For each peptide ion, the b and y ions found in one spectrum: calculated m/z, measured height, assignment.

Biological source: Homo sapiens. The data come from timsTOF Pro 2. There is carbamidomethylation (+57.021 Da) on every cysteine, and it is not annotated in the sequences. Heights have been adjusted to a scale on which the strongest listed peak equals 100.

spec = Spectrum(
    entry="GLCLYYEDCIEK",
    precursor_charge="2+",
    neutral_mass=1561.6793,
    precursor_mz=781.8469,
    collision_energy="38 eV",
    peak_list=[(276.16,32,"y2+"),(331.14,81,"b3+"),(389.24,19,"y3+"),(444.23,15,"b4+"),(549.27,17,"y4+"),(607.29,19,"b5+"),(664.30,56,"y5+"),(793.34,26,"y6+"),(956.40,100,"y7+"),(1119.47,33,"y8+"),(1232.55,17,"y9+"),(1392.58,21,"y10+")]
)

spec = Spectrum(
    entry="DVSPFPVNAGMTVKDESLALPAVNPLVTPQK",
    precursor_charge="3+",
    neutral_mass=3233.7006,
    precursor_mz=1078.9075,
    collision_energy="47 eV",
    peak_list=[(302.13,73,"b3+"),(372.22,71,"y3+"),(473.27,53,"y4+"),(546.26,52,"b5+"),(572.34,36,"y5+"),(582.34,62,"y11++"),(742.38,17,"b7+"),(896.52,53,"y8+"),(979.98,15,"b19++"),(995.59,15,"y9+"),(1036.52,17,"b20++"),(1163.68,59,"y11+"),(1347.80,100,"y13+")]
)

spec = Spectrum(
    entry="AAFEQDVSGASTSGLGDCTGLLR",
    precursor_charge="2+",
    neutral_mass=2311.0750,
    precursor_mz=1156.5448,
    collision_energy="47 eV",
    peak_list=[(288.20,18,"y2+"),(419.19,55,"b4+"),(458.31,100,"y4+"),(547.25,42,"b5+"),(662.28,20,"b6+"),(719.39,98,"y6+"),(761.35,73,"b7+"),(834.41,89,"y7+"),(848.38,69,"b8+"),(891.44,60,"y8+"),(905.40,18,"b9+"),(976.44,93,"b10+"),(1061.54,73,"y10+"),(1063.47,38,"b11+"),(1148.57,64,"y11+"),(1249.62,18,"y12+"),(1308.57,22,"b14+"),(1336.65,51,"y13+"),(1407.69,22,"y14+"),(1421.65,44,"b15+"),(1464.71,76,"y15+"),(1551.74,40,"y16+")]
)